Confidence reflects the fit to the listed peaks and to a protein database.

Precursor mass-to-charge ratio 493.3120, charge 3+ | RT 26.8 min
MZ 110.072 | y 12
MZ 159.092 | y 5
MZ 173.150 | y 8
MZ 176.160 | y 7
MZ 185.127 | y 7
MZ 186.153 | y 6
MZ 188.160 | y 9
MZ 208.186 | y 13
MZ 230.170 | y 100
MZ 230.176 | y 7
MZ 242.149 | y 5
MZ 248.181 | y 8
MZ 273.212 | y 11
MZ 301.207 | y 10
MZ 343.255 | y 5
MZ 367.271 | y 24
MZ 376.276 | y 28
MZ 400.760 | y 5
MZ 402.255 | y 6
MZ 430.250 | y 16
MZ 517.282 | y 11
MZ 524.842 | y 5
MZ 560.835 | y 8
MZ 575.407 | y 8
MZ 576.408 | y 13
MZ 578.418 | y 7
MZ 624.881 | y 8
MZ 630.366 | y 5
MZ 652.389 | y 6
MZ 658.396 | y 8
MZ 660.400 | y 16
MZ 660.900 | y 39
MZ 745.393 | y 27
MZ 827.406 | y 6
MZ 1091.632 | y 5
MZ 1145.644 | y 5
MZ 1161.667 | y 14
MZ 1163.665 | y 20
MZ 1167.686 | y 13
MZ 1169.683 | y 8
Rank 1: (+229.16)-AESIDK(+229.16)K(+229.16), probability 0.99
Modifications: a TMT 6/10/11-plex tag on the N-terminus, a TMT 6/10/11-plex tag on K6 and a TMT 6/10/11-plex tag on K7
Formula: C57[13C]12H119N12[15N]3O19
Mass error: +1.4 ppm
Share of listed intensity explained: 47%
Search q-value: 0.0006
Measured neutral mass: 1476.914 Da
Annotated peaks: 230.170 is whole tag | 376.276 is y1 | 745.393 is b5 | 367.271 is y2²⁺ | 430.250 is b2 | 517.282 is b3 | 273.212 is a1 | 301.207 is b1 | 402.255 is a2 | 524.842 is y5²⁺ | 630.366 is b4

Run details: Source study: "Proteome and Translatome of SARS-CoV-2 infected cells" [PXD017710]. Source species: Homo sapiens. Recorded for this sample: run type: fraction series; material: cells; fraction: 4. The digest was prepared with trypsin. Instrument = Q Exactive HF; fragmentation = HCD.